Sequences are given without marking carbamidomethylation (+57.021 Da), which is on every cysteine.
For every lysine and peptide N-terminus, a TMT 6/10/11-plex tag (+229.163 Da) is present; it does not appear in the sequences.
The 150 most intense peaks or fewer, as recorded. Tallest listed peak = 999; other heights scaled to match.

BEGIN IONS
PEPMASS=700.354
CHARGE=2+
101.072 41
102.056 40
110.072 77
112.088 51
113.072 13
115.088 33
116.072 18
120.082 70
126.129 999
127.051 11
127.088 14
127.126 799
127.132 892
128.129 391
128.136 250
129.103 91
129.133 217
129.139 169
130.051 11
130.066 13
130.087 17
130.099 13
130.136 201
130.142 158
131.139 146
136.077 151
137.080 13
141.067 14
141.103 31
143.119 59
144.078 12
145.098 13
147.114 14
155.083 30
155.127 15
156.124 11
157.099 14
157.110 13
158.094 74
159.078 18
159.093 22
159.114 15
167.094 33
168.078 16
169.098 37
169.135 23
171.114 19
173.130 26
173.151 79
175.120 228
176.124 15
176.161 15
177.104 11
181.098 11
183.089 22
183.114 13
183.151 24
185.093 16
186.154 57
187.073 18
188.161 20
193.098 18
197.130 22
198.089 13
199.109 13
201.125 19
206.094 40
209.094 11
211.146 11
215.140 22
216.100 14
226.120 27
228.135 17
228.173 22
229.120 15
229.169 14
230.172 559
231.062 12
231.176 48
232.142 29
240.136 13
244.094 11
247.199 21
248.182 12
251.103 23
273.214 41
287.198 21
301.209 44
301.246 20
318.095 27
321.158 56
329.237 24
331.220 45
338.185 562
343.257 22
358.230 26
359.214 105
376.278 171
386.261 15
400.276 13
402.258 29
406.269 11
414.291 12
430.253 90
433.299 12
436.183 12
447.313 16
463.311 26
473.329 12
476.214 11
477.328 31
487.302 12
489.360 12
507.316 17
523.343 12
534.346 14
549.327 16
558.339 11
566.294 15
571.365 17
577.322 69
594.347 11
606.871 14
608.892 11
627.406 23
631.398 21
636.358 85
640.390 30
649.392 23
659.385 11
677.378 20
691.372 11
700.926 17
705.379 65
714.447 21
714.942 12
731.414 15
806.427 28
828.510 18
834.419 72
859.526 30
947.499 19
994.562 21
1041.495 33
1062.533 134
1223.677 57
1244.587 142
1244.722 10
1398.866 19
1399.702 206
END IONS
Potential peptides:
1) EAFQEIDYR | almost certain, 99%
Modified residues: only the fixed ones
Intensity explained: 73%
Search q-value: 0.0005
Protein: Acetolactate synthase large subunit (H16_A2231, Q0K9J3)
Organism: Cupriavidus necator
Measured neutral mass: 1398.693 Da
Stretches of unproven order: none
What each peak is: 101.072 immonium Q; 102.056 immonium E; 112.088 immonium R-NH3; 120.082 immonium F; 126.129 reporter ion; 127.126 reporter ion; 127.132 reporter ion; 128.129 reporter ion; 128.136 reporter ion; 129.133 reporter ion; 129.139 reporter ion; 130.136 reporter ion; 130.142 reporter ion; 131.139 reporter ion; 136.077 immonium Y; 137.080 immonium Y 13C; 157.110 y1-H2O; 158.094 y1-NH3; 175.120 y1; 176.124 y1 13C; 230.172 whole tag; 231.176 whole tag 13C; 321.158 y2-NH3; 331.220 a1; 338.185 y2; 359.214 b1; 402.258 a2; 430.253 b2; 436.183 y3-NH3; 476.214 int(AFQE); 549.327 a3; 566.294 y4; 577.322 b3; 705.379 b4; 806.427 a5; 834.419 b5; 947.499 b6; 1041.495 y8; 1062.533 b7; 1399.702 p

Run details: Taxon: Cupriavidus necator H16. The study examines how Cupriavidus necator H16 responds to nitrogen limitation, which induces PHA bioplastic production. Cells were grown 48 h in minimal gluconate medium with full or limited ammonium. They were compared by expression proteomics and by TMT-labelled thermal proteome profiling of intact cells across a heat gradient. Sample conditions: strain: H16; material: cells. Digestion protease: trypsin. Data were collected on Q Exactive. Fragment m/z values are singly charged equivalents where a charge could be assigned, and as recorded otherwise.